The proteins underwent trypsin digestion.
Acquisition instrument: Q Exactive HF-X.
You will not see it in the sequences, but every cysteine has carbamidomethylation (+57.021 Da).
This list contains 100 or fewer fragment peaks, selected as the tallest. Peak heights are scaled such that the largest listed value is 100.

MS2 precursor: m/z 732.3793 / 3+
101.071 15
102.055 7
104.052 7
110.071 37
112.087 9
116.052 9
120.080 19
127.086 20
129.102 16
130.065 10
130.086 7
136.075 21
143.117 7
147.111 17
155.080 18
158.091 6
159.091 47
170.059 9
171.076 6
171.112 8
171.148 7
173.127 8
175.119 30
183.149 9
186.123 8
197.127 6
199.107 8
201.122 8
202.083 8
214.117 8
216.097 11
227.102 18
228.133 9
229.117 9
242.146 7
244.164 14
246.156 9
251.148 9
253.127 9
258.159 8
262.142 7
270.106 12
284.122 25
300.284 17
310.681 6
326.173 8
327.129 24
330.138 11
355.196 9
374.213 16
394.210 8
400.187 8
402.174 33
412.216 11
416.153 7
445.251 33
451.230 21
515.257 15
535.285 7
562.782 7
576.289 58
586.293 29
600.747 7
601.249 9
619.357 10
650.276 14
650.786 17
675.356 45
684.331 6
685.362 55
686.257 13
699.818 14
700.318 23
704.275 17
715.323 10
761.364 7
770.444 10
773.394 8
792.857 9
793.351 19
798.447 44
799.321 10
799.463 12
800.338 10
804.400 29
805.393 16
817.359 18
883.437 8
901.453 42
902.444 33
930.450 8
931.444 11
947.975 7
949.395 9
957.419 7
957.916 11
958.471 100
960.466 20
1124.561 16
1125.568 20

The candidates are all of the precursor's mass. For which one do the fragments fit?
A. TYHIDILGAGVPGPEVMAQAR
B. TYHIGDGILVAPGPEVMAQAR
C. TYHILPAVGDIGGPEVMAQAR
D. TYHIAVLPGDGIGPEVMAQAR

D, that is, TYHIAVLPGDGIGPEVMAQAR. Matched ions (b and y): 12 for A, 13 for B, 12 for C and 17 for D.

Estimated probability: 99%
Matched peaks:
| m/z | ion |
|---|---|
| 958.471 | y9 |
| 576.289 | y5 |
| 685.362 | b6 |
| 675.356 | y6 |
| 798.447 | b7 |
| 901.453 | y8 |
| 110.071 | Imm-H |
| 902.444 | b18-H2O++ |
| 445.251 | y4 |
| 402.174 | b3 |
| 175.119 | y1 |
| 586.293 | b5 |
| 804.400 | y7 |
| 284.122 | internal-GPE |
| 327.129 | internal-PGDG |
| 136.075 | Imm-Y |
| 451.230 | y8++ |
| 1125.568 | b11 13C |
| 127.086 | internal-PG-CO |
| 227.102 | internal-PE |
| 155.080 | internal-PG |
| 1124.561 | b11 |
| 374.213 | y3 |
| 515.257 | b4 |
| 101.071 | Imm-Q |
| 270.106 | internal-PGD |
| 228.133 | internal-GIG |
| 229.117 | internal-EV |
| 251.148 | internal-HI |
| 112.087 | Imm-R-NH3 |
| 246.156 | y2 |
| 171.112 | internal-AV |
| 201.122 | internal-EV-CO |
| 883.437 | y8-H2O |
| 199.107 | internal-PE-CO |
| 104.052 | Imm-M |
| 102.055 | Imm-E |
| 562.782 | b11++ |
| 143.117 | internal-AV-CO |
| 158.091 | y1-NH3 |